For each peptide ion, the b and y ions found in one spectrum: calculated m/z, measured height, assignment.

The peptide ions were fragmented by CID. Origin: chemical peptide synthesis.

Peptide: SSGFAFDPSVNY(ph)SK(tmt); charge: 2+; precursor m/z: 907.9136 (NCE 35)
376.28|12 (y1)
379.16|2 (b4)
450.20|9 (b5)
463.31|8 (y2)
552.27|18 (y7++)
597.27|6 (b6)
609.78|4 (y8++)
683.32|10 (y9++)
706.34|7 (y3)
712.29|32 (b7)
718.84|13 (y10++)
792.37|6 (y11++)
809.35|2 (b8)
820.38|32 (y4)
864.40|7 (y13++)
896.38|3 (b9)
919.45|4 (y5)
995.45|9 (b10)
1006.48|12 (y6)
1103.53|100 (y7)
1109.49|2 (b11)
1218.56|29 (y8)
1352.52|3 (b12)
1365.63|11 (y9)
1436.67|2 (y10)
1439.55|3 (b13)
1640.76|2 (y12)

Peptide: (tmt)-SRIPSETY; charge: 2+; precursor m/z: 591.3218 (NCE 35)
182.08|10 (y1)
283.13|13 (y2)
317.20|2 (b1)
342.22|4 (b4++)
385.74|12 (b5++)
412.17|3 (y3)
433.22|9 (y7++)
450.26|82 (b6++)
473.30|21 (b2)
499.20|8 (y4)
500.78|100 (b7++)
596.26|2 (y5)
683.44|2 (b4)
709.34|9 (y6)
770.47|3 (b5)
865.44|3 (y7)
899.51|12 (b6)
1000.56|10 (b7)

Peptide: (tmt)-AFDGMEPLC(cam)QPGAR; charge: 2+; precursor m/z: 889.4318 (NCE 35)
301.21|6 (b1)
400.23|8 (y4)
401.21|1 (y7++)
448.28|9 (b2)
528.29|3 (y5)
563.30|87 (b3)
620.32|7 (b4)
688.32|5 (y6)
739.33|1 (y13++)
751.36|15 (b5)
801.40|3 (y7)
880.41|33 (b6)
898.46|45 (y8)
977.46|2 (b7)
1027.50|10 (y9)
1090.54|6 (b8)
1158.54|5 (y10)
1215.56|100 (y11)
1250.57|5 (b9)
1330.59|10 (y12)
1378.63|11 (b10)
1477.66|10 (y13)
1532.71|1 (b12)
1603.74|4 (b13)

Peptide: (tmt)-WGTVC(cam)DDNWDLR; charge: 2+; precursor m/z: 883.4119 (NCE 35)
288.20|42 (y2)
403.23|2 (y3)
409.69|3 (y6++)
416.25|11 (b1)
473.27|5 (b2)
574.32|9 (b3)
589.31|2 (y4)
673.39|12 (b4)
703.35|58 (y5)
818.38|47 (y6)
833.42|9 (b5)
933.41|5 (y7)
948.44|49 (b6)
1063.47|72 (b7)
1093.44|13 (y8)
1177.51|8 (b8)
1192.51|8 (y9)
1293.55|4 (y10)
1350.57|22 (y11)
1363.59|4 (b9)
1478.62|100 (b10)
1591.70|6 (b11)

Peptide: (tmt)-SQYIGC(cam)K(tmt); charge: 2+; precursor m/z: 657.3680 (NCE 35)
317.20|14 (b1)
376.28|20 (y1)
445.26|26 (b2)
499.27|3 (y6++)
536.31|13 (y2)
593.33|100 (y3)
608.32|60 (b3)
706.41|43 (y4)
721.41|42 (b4)
778.43|9 (b5)
869.48|35 (y5)
938.46|9 (b6)
997.53|15 (y6)

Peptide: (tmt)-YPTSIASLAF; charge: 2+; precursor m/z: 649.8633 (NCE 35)
393.23|14 (b1)
591.33|14 (b3)
621.36|100 (y6)
791.45|14 (b5)
949.52|14 (b7)
1062.60|14 (b8)

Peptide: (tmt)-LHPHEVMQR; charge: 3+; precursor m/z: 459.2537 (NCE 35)
175.12|2 (y1)
240.66|2 (b2++)
303.18|2 (y2)
343.25|47 (b1)
357.72|20 (b4++)
400.20|18 (y6++)
422.24|26 (b5++)
434.22|9 (y3)
448.72|87 (y7++)
471.77|9 (b6++)
480.31|100 (b2)
533.29|22 (y4)
537.29|4 (b7++)
577.37|2 (b3)
601.32|5 (b8++)
662.33|48 (y5)
799.39|4 (y6)
896.44|1 (y7)

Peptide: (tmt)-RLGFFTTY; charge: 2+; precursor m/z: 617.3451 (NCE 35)
182.08|7 (y1)
283.13|13 (y2)
352.23|4 (b4++)
384.18|3 (y3)
386.27|8 (b1)
425.76|16 (b5++)
476.28|27 (b6++)
499.36|9 (b2)
526.81|100 (b7++)
531.24|2 (y4)
556.38|10 (b3)
678.31|1 (y5)
703.45|6 (b4)
735.33|3 (y6)
848.42|2 (y7)
850.51|15 (b5)
951.56|19 (b6)
1052.61|8 (b7)

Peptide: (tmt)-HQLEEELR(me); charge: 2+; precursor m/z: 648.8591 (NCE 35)
189.13|19 (y1)
302.22|100 (y2)
345.18|2 (y5++)
367.23|27 (b1)
369.21|13 (b4++)
401.72|1 (y6++)
431.26|19 (y3)
433.73|9 (b5++)
495.29|23 (b2)
498.25|51 (b6++)
554.80|3 (b7++)
560.30|24 (y4)
608.37|36 (b3)
689.35|7 (y5)
737.41|30 (b4)
802.43|14 (y6)
866.46|21 (b5)
930.49|14 (y7)
995.50|59 (b6)
1108.58|9 (b7)

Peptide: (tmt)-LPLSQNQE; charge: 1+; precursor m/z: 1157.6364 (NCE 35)
343.25|6 (b1)
390.16|1 (y3)
440.31|3 (b2)
518.22|2 (y4)
553.39|14 (b3)
605.25|6 (y5)
640.42|10 (b4)
768.48|18 (b5)
815.39|100 (y7)
882.52|21 (b6)
1010.58|40 (b7)

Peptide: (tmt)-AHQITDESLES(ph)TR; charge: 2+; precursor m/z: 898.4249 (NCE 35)
276.17|29 (y2)
301.21|22 (b1)
438.27|48 (b2)
443.16|15 (y3)
448.25|1 (b6++)
512.77|2 (b7++)
556.28|3 (b8++)
566.32|81 (b3)
572.21|4 (y4)
612.82|1 (b9++)
615.77|3 (y10++)
677.35|10 (b10++)
679.41|77 (b4)
685.29|9 (y5)
748.32|7 (y12++)
772.32|55 (y6)
780.46|35 (b5)
811.37|6 (b12++)
901.37|5 (y7)
1016.39|11 (y8)
1024.53|100 (b7)
1111.56|14 (b8)
1117.44|24 (y9)
1224.64|24 (b9)
1230.52|14 (y10)
1353.68|61 (b10)
1358.58|2 (y11)
1495.64|10 (y12)
1520.68|2 (b11)
1621.73|3 (b12)

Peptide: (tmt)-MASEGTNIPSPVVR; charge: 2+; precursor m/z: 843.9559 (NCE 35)
274.19|2 (y2)
361.21|22 (b1)
373.26|1 (y3)
432.25|27 (b2)
470.31|9 (y4)
491.79|6 (y9++)
519.28|17 (b3)
520.30|2 (y10++)
557.34|6 (y5)
648.32|35 (b4)
654.39|91 (y6)
705.34|9 (b5)
767.48|25 (y7)
806.39|10 (b6)
881.52|13 (y8)
920.43|65 (b7)
982.57|13 (y9)
1033.52|100 (b8)
1039.59|57 (y10)
1130.57|2 (b9)
1168.63|13 (y11)
1217.60|15 (b10)
1255.66|36 (y12)
1326.70|40 (y13)
1413.72|4 (b12)
1512.79|14 (b13)

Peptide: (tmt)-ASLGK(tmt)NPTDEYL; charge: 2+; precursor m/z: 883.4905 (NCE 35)
301.21|2 (b1)
388.24|3 (b2)
501.32|5 (b3)
515.33|5 (b6++)
558.34|2 (b4)
563.85|1 (b7++)
614.38|4 (b8++)
671.89|100 (b9++)
736.41|35 (b10++)
737.34|19 (y6)
817.94|17 (b11++)
851.38|1 (y7)
915.60|5 (b5)
1029.65|12 (b6)
1208.64|1 (y8)
1265.66|6 (y9)
1378.74|2 (y10)
1465.77|4 (y11)